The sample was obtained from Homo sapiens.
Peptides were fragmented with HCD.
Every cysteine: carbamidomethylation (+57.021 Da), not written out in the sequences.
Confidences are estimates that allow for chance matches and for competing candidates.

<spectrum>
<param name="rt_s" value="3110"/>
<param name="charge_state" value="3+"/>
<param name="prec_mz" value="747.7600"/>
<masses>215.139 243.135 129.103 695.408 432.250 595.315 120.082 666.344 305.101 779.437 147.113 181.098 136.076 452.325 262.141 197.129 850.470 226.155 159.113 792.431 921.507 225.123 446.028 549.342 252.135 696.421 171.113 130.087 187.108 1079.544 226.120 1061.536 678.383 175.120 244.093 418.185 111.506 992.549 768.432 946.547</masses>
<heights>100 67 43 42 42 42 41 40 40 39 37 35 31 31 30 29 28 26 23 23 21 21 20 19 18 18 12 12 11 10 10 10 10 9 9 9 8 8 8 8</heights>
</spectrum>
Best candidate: LNVLRVINEPTAAALAYGLDK
ID confidence: fairly confident
Modifications: none | Formula: C101H169N27O30 | Precursor error: +2.4 ppm | Bonds covered: 9 of 20 | Precursor neutral mass: 2240.258 Da | Order not shown by the fragments: L1-T11, G18-L19
Assigned peaks: y1-H2O = 129.103; y4 = 432.250; y5 = 595.315; y6 = 666.344; y7 = 779.437; y1 = 147.113; imm. Y = 136.076; y2 = 262.141; y8 = 850.470; y9 = 921.507; y1-NH3 = 130.087; y10 = 992.549